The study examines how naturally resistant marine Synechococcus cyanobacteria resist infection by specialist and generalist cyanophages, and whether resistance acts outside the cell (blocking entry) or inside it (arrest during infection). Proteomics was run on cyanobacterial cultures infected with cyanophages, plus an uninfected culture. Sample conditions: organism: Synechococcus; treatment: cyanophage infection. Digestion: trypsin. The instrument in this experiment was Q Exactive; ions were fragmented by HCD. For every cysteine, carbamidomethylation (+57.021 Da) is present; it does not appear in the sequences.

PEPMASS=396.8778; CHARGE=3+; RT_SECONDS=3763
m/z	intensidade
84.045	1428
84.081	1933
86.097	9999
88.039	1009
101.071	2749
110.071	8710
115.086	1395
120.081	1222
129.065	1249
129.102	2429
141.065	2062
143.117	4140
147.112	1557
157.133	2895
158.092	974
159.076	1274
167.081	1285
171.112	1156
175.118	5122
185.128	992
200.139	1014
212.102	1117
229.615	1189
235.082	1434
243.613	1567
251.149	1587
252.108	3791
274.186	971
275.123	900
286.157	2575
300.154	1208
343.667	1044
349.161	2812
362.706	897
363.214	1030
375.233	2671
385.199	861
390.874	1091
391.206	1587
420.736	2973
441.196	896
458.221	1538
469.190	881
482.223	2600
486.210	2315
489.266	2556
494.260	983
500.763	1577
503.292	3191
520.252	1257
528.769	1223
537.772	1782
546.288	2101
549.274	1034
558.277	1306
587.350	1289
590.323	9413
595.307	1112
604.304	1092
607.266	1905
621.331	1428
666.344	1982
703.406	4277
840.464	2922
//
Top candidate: PNHHLSQTVR
Chance of being right: 0.99
Other possibilities: none close
Modified residues: none
Molecular formula: C50H81N19O15
Matched intensity: 59%
Cleavages seen: 9 of 9
Observed mass: 1187.612 Da
Specificity: one end was not made by the enzyme
Annotated peaks:
- 175.118: y1
- 274.186: y2
- 375.233: y3
- 503.292: y4
- 590.323: y5
- 703.406: y6
- 840.464: y7
- 420.736: y7^2
- 489.266: y8^2
- 546.288: y9^2
- 212.102: b2
- 349.161: b3
- 243.613: b4^2
- 300.154: b5^2
- 343.667: b6^2
- 458.221: b8^2
- 158.092: y1-NH3
- 537.772: y9-NH3^2
- 469.190: b4-NH3
- 390.874: p-H2O^3
- 391.206: p-NH3^3
- 251.149: int(HL)
- 252.108: int(NH)
- 275.123: int(HH)
- 84.045: Q-NH3 immonium
- 86.097: L/I immonium
- 101.071: Q immonium
- 110.071: H immonium